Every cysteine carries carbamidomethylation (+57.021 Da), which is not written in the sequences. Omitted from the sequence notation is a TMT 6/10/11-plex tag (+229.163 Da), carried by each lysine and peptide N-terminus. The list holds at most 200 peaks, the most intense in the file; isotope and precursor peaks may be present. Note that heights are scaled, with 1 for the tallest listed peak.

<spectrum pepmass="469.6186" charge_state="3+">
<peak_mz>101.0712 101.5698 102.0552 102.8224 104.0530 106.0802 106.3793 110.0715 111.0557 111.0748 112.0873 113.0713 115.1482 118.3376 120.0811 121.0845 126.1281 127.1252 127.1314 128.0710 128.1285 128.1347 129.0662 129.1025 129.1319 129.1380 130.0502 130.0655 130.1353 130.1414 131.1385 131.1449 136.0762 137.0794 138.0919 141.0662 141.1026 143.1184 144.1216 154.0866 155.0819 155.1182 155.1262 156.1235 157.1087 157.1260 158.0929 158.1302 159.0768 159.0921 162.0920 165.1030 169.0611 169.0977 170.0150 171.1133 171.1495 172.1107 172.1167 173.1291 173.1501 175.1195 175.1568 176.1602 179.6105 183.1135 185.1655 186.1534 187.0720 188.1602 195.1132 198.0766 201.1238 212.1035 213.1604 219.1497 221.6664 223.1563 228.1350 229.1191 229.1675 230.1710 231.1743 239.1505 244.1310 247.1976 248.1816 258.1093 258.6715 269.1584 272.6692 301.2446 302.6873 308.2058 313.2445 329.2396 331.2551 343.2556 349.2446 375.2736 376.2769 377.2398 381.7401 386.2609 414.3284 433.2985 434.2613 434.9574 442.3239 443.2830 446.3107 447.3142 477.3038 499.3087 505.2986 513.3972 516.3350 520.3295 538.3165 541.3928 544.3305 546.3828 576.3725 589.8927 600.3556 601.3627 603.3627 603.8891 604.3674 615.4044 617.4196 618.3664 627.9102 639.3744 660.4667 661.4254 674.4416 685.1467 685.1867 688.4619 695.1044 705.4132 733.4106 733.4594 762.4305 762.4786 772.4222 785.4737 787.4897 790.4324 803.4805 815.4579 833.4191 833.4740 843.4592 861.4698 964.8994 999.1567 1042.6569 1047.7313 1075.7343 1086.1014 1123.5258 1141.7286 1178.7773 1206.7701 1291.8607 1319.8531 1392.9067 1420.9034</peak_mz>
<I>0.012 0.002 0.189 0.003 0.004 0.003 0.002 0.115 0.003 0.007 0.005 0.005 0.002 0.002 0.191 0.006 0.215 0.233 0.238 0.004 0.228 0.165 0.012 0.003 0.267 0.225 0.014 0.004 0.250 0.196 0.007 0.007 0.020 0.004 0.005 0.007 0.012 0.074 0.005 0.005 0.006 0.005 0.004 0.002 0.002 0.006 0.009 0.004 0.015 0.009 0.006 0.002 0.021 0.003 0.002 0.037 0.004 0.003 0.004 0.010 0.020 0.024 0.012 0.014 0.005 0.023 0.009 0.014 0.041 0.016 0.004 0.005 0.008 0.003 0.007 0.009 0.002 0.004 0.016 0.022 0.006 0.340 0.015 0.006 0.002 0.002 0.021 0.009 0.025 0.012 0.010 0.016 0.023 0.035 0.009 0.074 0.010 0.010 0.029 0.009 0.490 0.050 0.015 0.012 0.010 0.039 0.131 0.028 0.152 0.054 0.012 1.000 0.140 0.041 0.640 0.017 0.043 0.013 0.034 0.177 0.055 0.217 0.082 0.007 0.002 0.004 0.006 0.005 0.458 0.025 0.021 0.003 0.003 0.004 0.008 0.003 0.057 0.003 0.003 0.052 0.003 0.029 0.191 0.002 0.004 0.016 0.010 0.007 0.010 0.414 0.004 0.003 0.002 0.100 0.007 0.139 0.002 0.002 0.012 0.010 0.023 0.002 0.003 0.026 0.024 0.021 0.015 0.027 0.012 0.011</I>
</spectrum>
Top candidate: FGAVEGAVAK
Posterior probability: 99%
Mods: only the fixed ones
Formula: C59[13C]8H109N13[15N]2O17
Monoisotopic mass: 1405.8335 Da
Mass error: +0.3 ppm
Bond coverage: 9 of 9
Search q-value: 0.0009
Precursor neutral mass: 1405.834 Da
Fragment ions: int(GA-CO) 101.0712 | imm E 102.0552 | imm F 120.0811 | imm F M+1 121.0845 | tag reporter 126.1281 | tag reporter 127.1252 | tag reporter 127.1314 | tag reporter 128.1285 | tag reporter 128.1347 | int(GA) 129.0662 | tag reporter 129.1319 | tag reporter 129.1380 | tag reporter 130.1353 | tag reporter 130.1414 | tag reporter 131.1385 | tag reporter 131.1449 | int(AV-CO) 143.1184 | int(AV-CO) M+1 144.1216 | int(EG-CO) 159.0768 | int(EG-H2O) 169.0611 | int(AV) 171.1133 | int(AV) M+1 172.1167 | int(EG) 187.0720 | int(VE-CO) 201.1238 | int(GAV) 228.1350 | int(VE) 229.1191 | whole tag 230.1710 | whole tag M+1 231.1743 | int(EGA) 258.1093 | a(1) 349.2446 | y(1) 376.2769 | b(1) 377.2398 | b(2) 434.2613 | y(2) 447.3142 | a(3) 477.3038 | b(3) 505.2986 | y(3) 546.3828 | a(4) 576.3725 | b(4) 604.3674 | y(4) 617.4196 | y(5) 674.4416 | a(5) 705.4132 | b(5) 733.4106 | b(6)-H2O 772.4222 | y(6)-H2O 785.4737 | b(6) 790.4324 | y(6) 803.4805 | a(7) 833.4740 | b(7)-H2O 843.4592 | b(7) 861.4698

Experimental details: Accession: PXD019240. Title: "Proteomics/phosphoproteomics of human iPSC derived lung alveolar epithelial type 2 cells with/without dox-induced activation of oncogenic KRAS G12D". This one is from Homo sapiens. Conditions of this sample: strain: iPSC line with NKX2-1 GFP and SFTPC tdTomato reporters; material: iPSC-derived alveolar epithelial type 2 cells; genotype: doxycycline-inducible KRAS G12D in AAVS1; extract: whole proteome; tmt mix: doxycycline vs vehicle. The sample was digested using trypsin. What were the spectra measured on? Q Exactive HF-X. Charge deconvolution was applied to those fragments whose charge was readable.